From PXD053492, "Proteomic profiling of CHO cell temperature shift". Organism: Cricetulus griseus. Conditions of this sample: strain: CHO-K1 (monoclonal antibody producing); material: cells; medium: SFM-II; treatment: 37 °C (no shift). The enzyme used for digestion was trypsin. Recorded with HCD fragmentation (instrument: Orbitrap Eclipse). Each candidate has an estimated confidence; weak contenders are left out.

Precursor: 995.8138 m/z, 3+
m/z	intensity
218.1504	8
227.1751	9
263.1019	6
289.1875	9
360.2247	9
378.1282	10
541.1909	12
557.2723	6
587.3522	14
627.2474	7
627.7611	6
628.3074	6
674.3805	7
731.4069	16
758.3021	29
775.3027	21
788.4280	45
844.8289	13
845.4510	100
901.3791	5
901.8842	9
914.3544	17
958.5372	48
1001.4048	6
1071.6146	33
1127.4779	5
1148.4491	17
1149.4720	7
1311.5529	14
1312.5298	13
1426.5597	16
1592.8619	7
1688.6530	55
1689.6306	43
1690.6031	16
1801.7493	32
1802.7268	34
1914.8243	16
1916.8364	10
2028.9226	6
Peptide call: (carb)-MNGSEGRPEFYDFDLIIIGGGSGGLAAAK
Probability correct: 30%
Lower-ranked matches: anything else (70%)
Precursor neutral mass: 2984.420 Da
Ions assigned: 218.1504: y2; 289.1875: y3; 360.2247: y4; 587.3522: y7; 674.3805: y8; 731.4069: y9; 788.4280: y10; 845.4510: y11; 958.5372: y12; 1071.6146: y13; 775.3027: b7; 1001.4048: b9; 1311.5529: b11; 1426.5597: b12; 1688.6530: b14; 844.8289: b14^2; 1801.7493: b15; 901.3791: b15^2; 1914.8243: b16; 758.3021: b7-NH3; 227.1751: internal-LI; 263.1019: internal-DF; 378.1282: internal-DFD; 541.1909: internal-YDFD; 901.8842: b15^2 13C